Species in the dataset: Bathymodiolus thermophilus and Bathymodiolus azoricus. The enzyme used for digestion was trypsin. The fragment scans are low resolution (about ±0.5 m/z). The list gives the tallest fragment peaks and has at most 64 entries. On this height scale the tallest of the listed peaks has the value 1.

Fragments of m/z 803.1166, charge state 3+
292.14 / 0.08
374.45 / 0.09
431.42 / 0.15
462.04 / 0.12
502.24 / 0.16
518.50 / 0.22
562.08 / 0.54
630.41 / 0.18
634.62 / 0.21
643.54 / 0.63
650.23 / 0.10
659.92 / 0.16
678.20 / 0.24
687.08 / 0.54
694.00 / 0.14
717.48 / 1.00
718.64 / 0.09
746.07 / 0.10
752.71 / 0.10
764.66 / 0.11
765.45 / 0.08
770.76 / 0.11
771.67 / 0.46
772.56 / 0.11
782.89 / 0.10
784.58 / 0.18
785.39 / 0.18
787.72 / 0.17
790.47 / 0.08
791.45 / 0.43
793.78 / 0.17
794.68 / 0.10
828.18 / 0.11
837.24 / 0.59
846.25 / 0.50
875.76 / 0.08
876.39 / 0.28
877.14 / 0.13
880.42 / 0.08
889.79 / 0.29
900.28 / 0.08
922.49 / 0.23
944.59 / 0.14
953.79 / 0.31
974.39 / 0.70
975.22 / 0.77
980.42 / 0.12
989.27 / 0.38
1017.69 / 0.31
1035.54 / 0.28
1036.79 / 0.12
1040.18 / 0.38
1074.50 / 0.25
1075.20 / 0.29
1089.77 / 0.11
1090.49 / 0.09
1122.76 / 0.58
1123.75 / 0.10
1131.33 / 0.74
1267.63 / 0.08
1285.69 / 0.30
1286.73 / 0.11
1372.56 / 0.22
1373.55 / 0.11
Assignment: ASARPLGVGLISPVDGTVSQAGNIK, very strong, 99%
Modifications: none; Elemental formula: C104H179N31O34; Monoisotopic mass: 2406.3231 Da; Error: +2.0 ppm; Backbone bonds with an ion: 13 of 24; Measured neutral mass: 2406.328 Da
Matched peaks: {"374.45": "y3", "431.42": "y4", "462.04": "b10^2+", "502.24": "y5", "518.50": "b11^2+", "562.08": "b12^2+", "630.41": "y6", "643.54": "y13^2+", "659.92": "b14^2+", "687.08": "y14^2+", "717.48": "y7 or b15^2+", "746.07": "b16^2+", "837.24": "b18-18^2+", "846.25": "b18^2+", "880.42": "b19-18^2+", "889.79": "b19^2+", "900.28": "y9-17", "922.49": "b10", "944.59": "b20-18^2+", "953.79": "b20^2+", "974.39": "y10", "989.27": "b21^2+", "1017.69": "b22^2+", "1035.54": "b11", "1074.50": "b23^2+", "1089.77": "y22^2+ or y11", "1122.76": "b12", "1123.75": "b12 isotope", "1131.33": "b24^2+", "1267.63": "y13-18", "1285.69": "y13", "1286.73": "y13 isotope", "1372.56": "y14", "1373.55": "y14 isotope"}